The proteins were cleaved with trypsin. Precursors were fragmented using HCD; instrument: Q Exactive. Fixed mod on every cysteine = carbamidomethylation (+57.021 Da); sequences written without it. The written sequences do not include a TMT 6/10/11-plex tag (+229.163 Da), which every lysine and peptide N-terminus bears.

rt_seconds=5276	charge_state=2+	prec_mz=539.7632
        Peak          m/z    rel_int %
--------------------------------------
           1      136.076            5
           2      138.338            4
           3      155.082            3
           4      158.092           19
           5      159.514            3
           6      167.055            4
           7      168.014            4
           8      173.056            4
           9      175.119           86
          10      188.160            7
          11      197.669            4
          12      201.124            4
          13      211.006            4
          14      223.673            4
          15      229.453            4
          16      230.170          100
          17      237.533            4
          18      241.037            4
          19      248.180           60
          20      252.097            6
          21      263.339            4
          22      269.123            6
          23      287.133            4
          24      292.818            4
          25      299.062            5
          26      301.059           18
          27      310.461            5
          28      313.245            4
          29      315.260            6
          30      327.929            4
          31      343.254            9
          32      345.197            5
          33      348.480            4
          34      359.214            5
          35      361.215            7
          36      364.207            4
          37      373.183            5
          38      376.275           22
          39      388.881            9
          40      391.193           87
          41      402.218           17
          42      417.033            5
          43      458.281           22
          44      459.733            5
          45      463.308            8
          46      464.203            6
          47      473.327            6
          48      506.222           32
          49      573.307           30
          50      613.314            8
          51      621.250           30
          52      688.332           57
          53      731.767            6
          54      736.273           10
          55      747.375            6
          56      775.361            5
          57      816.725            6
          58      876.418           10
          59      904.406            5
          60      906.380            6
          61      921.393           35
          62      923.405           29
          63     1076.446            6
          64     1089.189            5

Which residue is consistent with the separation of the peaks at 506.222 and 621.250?
Taking the difference yields 115.028, in agreement with aspartate (D), residue mass 115.027.

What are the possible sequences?
LDDDSER, probability 0.99

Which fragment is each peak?
175.12 (y1), 391.19 (y3), 506.22 (y4), 621.25 (y5), 736.27 (y6), 343.25 (b1), 458.28 (b2), 573.31 (b3), 688.33 (b4), 775.36 (b5), 904.41 (b6), 158.09 (y1-NH3), 287.13 (y2-NH3), 373.18 (y3-H2O), 315.26 (a1), 747.38 (a5), 876.42 (a6), 230.17 (tag ion)

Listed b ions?
b1, b2, b3, b4, b5 and b6.

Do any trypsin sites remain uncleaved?
Zero missed sites.

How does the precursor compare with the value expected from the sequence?
Calc. m/z 539.7643, error -2.1 ppm.

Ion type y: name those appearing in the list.
y1, y3, y4, y5 and y6.